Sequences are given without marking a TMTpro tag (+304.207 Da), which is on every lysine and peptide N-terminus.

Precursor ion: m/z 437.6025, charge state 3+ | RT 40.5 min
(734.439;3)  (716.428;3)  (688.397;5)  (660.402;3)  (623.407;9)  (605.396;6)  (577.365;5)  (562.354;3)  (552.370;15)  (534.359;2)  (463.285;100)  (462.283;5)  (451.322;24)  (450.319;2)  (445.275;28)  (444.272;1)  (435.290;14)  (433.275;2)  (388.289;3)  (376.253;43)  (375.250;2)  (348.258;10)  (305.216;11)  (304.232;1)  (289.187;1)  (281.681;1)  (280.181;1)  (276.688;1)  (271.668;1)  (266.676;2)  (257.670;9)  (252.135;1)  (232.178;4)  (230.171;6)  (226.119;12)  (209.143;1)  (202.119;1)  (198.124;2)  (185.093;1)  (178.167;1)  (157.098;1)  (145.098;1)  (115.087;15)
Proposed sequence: ASPQATK (firm)
Mods: only the fixed ones | Elemental formula: C45[13C]14H101N11[15N]4O17 | Mass error: +0.4 ppm | Intensity explained: 80% | Protein match: Protein bassoon (Bsn, O88737) | Order not fixed by the main ion series: P3-Q4
Matched peaks: int SP-28 157.098, int SP 185.093, int PQ-28 198.124, int PQ 226.119, y2^2+ 276.688, intact tag 305.216, a1 348.258, b1 376.253, a2 435.290, b2-18 445.275, y1 451.322, b2 463.285, y2-18 534.359, y2 552.370, y3-18 605.396, y3 623.407, a4 660.402, b4 688.397, y4-17 734.439

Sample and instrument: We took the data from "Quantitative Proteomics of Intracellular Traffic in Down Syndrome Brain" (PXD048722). Species of origin: Mus musculus. Experimental condition: strain: Ts65Dn x B6C3F1 offspring; material: cerebral cortex synaptic fraction; extract: Triton-insoluble synaptic fraction. The peptides come from proteins digested with trypsin. MS used: Orbitrap Fusion.